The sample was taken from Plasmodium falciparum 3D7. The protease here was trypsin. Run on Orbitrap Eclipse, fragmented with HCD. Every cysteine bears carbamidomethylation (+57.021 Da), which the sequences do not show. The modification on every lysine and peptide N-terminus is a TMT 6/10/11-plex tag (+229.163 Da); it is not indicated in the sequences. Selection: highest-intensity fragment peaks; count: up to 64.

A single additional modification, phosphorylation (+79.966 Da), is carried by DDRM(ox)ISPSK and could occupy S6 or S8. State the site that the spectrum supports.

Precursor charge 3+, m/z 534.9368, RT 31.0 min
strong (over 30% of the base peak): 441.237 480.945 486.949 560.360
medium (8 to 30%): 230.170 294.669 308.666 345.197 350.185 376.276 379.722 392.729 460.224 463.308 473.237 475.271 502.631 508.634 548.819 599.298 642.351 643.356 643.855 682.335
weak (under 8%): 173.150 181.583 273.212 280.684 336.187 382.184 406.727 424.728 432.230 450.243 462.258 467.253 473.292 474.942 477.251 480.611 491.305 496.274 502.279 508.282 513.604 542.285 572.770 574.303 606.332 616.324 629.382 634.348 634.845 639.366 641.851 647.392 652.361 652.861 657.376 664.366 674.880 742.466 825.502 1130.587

The location is S6: DDRM(ox)IS(ph)PSK. What is seen for y3++ at 280.684, y2+ at 463.308 and y3+ at 560.360 fits S6 and does not fit S8.

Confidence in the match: 0.99
Peak labels: y1+ = 376.276, y2+ = 463.308, y3+ = 560.360, y3++ = 280.684, b1+ = 345.197, b2+ = 460.224, b3+ = 616.324, b3++ = 308.666, b4++ = 382.184, y4-H3PO4+ = 629.382, y5-H3PO4+ = 742.466, b3-NH3+ = 599.298, b6-H3PO4++ = 473.237, a2+ = 432.230, precursor-H3PO4+++ = 502.279, precursor-CH4SO+++ = 513.604, tag ion = 230.170